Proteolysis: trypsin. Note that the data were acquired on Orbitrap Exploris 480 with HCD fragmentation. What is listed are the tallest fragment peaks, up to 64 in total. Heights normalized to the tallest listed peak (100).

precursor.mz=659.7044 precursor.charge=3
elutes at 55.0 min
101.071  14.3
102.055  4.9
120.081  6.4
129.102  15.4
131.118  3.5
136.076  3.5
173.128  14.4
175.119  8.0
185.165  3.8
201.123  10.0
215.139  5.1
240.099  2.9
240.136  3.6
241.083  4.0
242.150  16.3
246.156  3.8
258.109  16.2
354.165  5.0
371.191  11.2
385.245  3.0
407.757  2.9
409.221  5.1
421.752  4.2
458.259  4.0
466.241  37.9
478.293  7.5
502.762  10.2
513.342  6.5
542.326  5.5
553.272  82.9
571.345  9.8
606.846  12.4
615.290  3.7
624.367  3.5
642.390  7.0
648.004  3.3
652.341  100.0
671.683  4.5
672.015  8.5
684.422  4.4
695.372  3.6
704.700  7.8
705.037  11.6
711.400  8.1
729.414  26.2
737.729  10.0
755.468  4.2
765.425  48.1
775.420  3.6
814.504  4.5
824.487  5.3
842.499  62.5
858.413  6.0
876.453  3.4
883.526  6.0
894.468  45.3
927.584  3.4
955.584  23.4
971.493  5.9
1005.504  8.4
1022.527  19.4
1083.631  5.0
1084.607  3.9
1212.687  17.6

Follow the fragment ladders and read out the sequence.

Since the precursor at m/z 659.7044 has charge 3+, its neutral mass is 1976.091 Da.

y ions in order from the C-terminus, measured from water plus a proton (19.018):
y1 175.119: +156.101 = R
y2 246.156: +71.037 = A
y3 409.221: +163.065 = Y
y4 466.241: +57.020 = G
y5 553.272: +87.031 = S
y6 652.341: +99.069 = V
y7 765.425: +113.084 = L/I
y8 894.468: +129.043 = E
y9 1022.527: +128.059 = Q
MH+ exceeds the last y ion by 954.57, corresponding to a stretch of undetermined residues

From a start of one proton (1.007), the b ions read from the N-terminal end:
b2 201.123: +200.116 = a gap, perhaps L/I + S, or T + V
b4 458.259: +257.136 = a gap, perhaps A + W, or E + K, or R + T
b5 571.345: +113.086 = L/I
b7 729.414: +158.069 = a gap, perhaps A + S, or G + T
b8 842.499: +113.085 = L/I
b9 955.584: +113.085 = L/I
b10 1083.631: +128.047 = Q
b11 1212.687: +129.056 = E

Sequence with mass gaps: [gap 200.116][gap 257.136]L[gap 158.069]LLQELVSGYAR. L is written for L/I.

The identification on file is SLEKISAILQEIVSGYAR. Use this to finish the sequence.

The gap of 200.116 is SL, calculated 200.116.
The gap of 257.136 is EK, calculated 257.138.
The gap of 158.069 is SA, calculated 158.069.
Its calculated mass is 1976.094 Da, and the precursor gives 1976.091.

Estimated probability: 0.99
Matched peaks:
101.071: imm(Q)
102.055: imm(E)
136.076: imm(Y)
173.128: a2
175.119: y1
201.123: b2
240.099: internal QE-H2O
242.150: internal LQ
246.156: y2
258.109: internal QE
371.191: internal LQE
385.245: internal ISAI
409.221: y3
421.752: b8++
458.259: b4
466.241: y4
478.293: b9++
502.762: y9-H2O++
542.326: b10++
553.272: y5
571.345: b5
606.846: b11++
652.341: y6
695.372: y13-NH3++
711.400: b7-H2O
729.414: b7
765.425: y7
814.504: a8
842.499: b8
876.453: y8-H2O
894.468: y8
927.584: a9
955.584: b9
1005.504: y9-NH3
1022.527: y9
1083.631: b10
1212.687: b11